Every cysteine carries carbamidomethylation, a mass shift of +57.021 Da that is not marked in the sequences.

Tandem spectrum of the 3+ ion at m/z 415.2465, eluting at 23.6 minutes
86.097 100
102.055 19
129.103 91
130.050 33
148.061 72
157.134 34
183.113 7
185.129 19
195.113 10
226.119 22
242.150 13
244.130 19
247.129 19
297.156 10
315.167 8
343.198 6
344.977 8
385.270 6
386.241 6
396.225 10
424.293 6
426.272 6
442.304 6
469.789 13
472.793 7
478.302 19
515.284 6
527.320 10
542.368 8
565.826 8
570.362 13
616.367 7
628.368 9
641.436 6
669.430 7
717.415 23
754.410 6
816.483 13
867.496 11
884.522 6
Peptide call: LADKVTKLQVE
Confidence in the match: firm
Theoretical neutral mass: 1242.7184 Da | Error: -0.5 ppm | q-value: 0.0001 | Taxon: Homo sapiens | Order taken from the database: K7-Q9
Matched peaks: 148.061 = y1, 247.129 = y2, 616.367 = y5, 717.415 = y6, 816.483 = y7, 472.793 = y8++, 565.826 = y10++, 185.129 = b2, 527.320 = b5, 628.368 = b6, 130.050 = y1-H2O, 426.272 = b8-H2O++, 157.134 = a2, 242.150 = int. LQ, 244.130 = int. DK, 315.167 = int. ADK, 343.198 = int. DKV, 442.304 = int. VTKL, 86.097 = immonium L/I, 102.055 = immonium E

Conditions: The biological material was derived from Homo sapiens. The sample: material: cell lysate affinity pull-down; extract: anti-HA pull-down. Enzyme: Glu-C. The instrument in this experiment was Orbitrap Fusion Lumos; ions were fragmented by HCD.